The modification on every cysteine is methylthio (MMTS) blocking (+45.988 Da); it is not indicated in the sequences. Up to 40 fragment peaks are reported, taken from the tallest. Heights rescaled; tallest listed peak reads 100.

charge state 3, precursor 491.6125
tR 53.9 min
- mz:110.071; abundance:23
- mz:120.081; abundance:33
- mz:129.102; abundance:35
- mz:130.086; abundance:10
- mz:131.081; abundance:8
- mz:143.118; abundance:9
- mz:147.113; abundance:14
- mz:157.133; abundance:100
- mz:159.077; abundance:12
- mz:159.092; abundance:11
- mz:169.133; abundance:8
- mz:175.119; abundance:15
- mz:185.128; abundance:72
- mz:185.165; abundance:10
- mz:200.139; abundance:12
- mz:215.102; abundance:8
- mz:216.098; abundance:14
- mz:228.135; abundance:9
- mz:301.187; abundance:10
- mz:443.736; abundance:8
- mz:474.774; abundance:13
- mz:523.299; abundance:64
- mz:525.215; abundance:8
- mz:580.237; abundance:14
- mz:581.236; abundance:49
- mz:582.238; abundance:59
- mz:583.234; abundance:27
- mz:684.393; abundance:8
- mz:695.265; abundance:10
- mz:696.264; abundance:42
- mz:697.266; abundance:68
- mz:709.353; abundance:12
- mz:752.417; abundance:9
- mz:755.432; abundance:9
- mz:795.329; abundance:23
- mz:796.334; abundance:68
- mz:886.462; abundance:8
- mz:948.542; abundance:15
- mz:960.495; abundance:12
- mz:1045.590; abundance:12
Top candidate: TGGIVPPVAQQLHR, 90%
Modified residues: none; Formula: C65H109N21O18; Mass error: -7.0 ppm; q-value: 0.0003; From protein: tRNA N6-adenosine threonylcarbamoyltransferase, mitochondrial (Osgepl1, Q4V7F3); Precursor neutral mass: 1471.816 Da; Order not shown by the fragments: T1-G2, I4-V5, P7-V8, A9-H13
Peaks accounted for:
- mz:110.071; abundance:23; label:imm. H
- mz:120.081; abundance:33; label:unassigned
- mz:129.102; abundance:35; label:unassigned
- mz:130.086; abundance:10; label:unassigned
- mz:131.081; abundance:8; label:a2
- mz:143.118; abundance:9; label:unassigned
- mz:147.113; abundance:14; label:unassigned
- mz:157.133; abundance:100; label:unassigned
- mz:159.077; abundance:12; label:b2
- mz:159.092; abundance:11; label:unassigned
- mz:169.133; abundance:8; label:unassigned
- mz:175.119; abundance:15; label:y1
- mz:185.128; abundance:72; label:unassigned
- mz:185.165; abundance:10; label:unassigned
- mz:200.139; abundance:12; label:unassigned
- mz:215.102; abundance:8; label:unassigned
- mz:216.098; abundance:14; label:b3
- mz:228.135; abundance:9; label:unassigned
- mz:301.187; abundance:10; label:unassigned
- mz:443.736; abundance:8; label:unassigned
- mz:474.774; abundance:13; label:y8 2+
- mz:523.299; abundance:64; label:y9 2+
- mz:525.215; abundance:8; label:unassigned
- mz:580.237; abundance:14; label:unassigned
- mz:581.236; abundance:49; label:unassigned
- mz:582.238; abundance:59; label:unassigned
- mz:583.234; abundance:27; label:unassigned
- mz:684.393; abundance:8; label:unassigned
- mz:695.265; abundance:10; label:unassigned
- mz:696.264; abundance:42; label:unassigned
- mz:697.266; abundance:68; label:unassigned
- mz:709.353; abundance:12; label:unassigned
- mz:752.417; abundance:9; label:y6
- mz:755.432; abundance:9; label:unassigned
- mz:795.329; abundance:23; label:unassigned
- mz:796.334; abundance:68; label:unassigned
- mz:886.462; abundance:8; label:unassigned
- mz:948.542; abundance:15; label:y8
- mz:960.495; abundance:12; label:unassigned
- mz:1045.590; abundance:12; label:y9

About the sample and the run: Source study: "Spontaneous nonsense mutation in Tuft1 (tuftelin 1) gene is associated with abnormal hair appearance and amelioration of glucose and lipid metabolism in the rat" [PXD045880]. Sample from Rattus norvegicus. Experimental condition: strain: BXH6 recombinant inbred; material: liver; genotype: Tuft1 nonsense mutant. Enzyme used for proteolysis: trypsin. Data were collected with HCD fragmentation on Orbitrap Exploris 480.